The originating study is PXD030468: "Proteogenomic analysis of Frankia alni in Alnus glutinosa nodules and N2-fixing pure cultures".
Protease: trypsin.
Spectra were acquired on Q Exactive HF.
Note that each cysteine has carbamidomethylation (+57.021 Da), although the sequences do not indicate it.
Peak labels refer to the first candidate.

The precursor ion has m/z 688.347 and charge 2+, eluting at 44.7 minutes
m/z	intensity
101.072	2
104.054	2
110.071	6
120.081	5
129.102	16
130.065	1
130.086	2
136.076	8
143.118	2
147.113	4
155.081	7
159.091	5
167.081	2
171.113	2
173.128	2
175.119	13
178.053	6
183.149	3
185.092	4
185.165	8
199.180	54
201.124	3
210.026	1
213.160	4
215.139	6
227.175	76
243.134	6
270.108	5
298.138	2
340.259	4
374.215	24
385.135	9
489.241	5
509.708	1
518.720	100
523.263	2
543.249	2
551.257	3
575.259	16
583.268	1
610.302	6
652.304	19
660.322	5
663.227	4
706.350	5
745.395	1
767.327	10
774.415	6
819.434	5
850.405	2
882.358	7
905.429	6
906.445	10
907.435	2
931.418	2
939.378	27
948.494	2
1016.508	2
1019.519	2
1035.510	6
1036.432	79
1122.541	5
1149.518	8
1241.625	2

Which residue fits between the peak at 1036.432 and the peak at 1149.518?
Observed 113.086, residue mass 113.084, matched to leucine or isoleucine (L/I).

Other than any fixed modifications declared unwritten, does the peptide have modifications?
No, none to report.

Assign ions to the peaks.
- imm. Y, 136.076
- internal PG, 155.081
- y1, 175.119
- a2, 199.180
- b2, 227.175
- internal PGD, 270.108
- b3, 340.259
- y4, 374.215
- internal PGDD, 385.135
- y5, 489.241
- y10++, 518.720
- y11++, 575.259
- y6, 652.304
- internal PGDDYD, 663.227
- y7, 767.327
- y8, 882.358
- y9, 939.378
- y10, 1036.432
- y11, 1149.518

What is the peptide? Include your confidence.
LILPGDDYDGAAR
Chance of being right: 0.99

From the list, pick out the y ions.
y1, y4, y5, y6, y7, y8, y9, y10 and y11.